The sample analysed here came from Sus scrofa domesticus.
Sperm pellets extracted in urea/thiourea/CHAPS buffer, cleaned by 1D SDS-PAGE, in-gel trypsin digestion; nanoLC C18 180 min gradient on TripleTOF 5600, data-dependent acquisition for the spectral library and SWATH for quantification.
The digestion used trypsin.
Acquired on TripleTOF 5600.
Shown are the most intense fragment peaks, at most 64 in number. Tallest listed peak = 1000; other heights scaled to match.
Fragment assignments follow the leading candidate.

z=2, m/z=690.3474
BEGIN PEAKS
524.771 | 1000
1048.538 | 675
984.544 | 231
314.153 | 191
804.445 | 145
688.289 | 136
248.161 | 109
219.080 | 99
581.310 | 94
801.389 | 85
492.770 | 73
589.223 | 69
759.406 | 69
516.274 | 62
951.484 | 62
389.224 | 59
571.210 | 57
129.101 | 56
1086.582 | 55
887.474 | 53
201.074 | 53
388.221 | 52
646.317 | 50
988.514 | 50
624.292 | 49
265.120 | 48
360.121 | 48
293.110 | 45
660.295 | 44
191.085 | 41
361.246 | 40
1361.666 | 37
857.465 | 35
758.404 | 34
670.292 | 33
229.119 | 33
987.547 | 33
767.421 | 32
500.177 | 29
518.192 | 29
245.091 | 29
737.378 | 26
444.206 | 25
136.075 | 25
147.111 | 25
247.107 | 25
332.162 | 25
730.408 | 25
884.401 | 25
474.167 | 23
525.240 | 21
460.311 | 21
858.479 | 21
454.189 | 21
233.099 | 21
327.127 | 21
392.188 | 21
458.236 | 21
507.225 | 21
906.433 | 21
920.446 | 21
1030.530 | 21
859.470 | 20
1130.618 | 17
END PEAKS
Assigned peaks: 129.101 = y1-H2O | 147.111 = y1 | 191.085 = a2 | 219.080 = b2 | 248.161 = y2 | 314.153 = b3-H2O | 332.162 = b3 | 360.121 = internal-PM[Oxidation]D | 361.246 = y3 | 460.311 = y4 | 492.770 = y10-CH4SO²⁺ | 518.192 = internal-PM[Oxidation]DGT | 524.771 = y10²⁺ | 581.310 = y11²⁺ | 804.445 = y8 | 951.484 = y9 | 1030.530 = y10-H2O | 1048.538 = y10
Match: MSIPM[Oxidation]DGTAVITK
How sure: high, 99%
Close rivals: n/a
Mods: oxidation on M5 | Chemical formula: C58H102N14O20S2 | Calculated mass: 1378.6836 Da | Cleavages seen: 8 of 12 | Protein: Calicin (CCIN, F1ST87) | Position in protein: 409-421 | Taxon: Sus scrofa | Measured neutral mass: 1378.680 Da